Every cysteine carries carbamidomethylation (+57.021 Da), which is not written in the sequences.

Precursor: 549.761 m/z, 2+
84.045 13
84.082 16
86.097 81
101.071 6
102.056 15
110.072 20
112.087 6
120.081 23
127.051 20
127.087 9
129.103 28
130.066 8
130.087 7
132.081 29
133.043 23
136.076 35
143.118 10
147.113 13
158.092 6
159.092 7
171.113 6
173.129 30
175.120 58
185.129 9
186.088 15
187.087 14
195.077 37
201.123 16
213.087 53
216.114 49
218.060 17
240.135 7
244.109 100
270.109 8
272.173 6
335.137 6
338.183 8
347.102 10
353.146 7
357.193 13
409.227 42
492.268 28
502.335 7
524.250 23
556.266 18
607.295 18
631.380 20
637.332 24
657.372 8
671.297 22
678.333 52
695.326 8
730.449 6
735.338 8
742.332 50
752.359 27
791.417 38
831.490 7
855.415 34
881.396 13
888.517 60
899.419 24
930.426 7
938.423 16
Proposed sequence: GWLADM(+15.99)PHR
Posterior probability: 99%
Mods: oxidation on M6
Formula: C48H71N15O13S
Calculated mass: 1097.5076 Da
Explained intensity: 43%
Bonds covered: 5 of 8
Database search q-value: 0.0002
Peaks accounted for: 86.097 = immonium L/I; 110.072 = immonium H; 112.087 = immonium R-NH3; 158.092 = y1-NH3; 159.092 = immonium W; 175.120 = y1; 216.114 = a2; 244.109 = b2; 357.193 = b3; 492.268 = y4-CH4SO; 556.266 = y4; 607.295 = y5-CH4SO; 671.297 = y5; 678.333 = y6-CH4SO; 742.332 = y6; 791.417 = y7-CH4SO; 855.415 = y7

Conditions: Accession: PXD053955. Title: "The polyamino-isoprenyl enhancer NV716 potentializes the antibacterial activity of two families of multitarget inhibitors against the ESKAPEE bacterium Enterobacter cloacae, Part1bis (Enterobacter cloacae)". The biological source of the sample is Enterobacter cloacae. The sample: strain: ATCC 23355; material: cell lysate; extract: streptavidin enrichment of click-labelled proteins. Peptides were produced with trypsin as the protease. Instrument of acquisition: Q Exactive Plus. Fragment m/z values are singly charged equivalents where a charge could be assigned, and as recorded otherwise.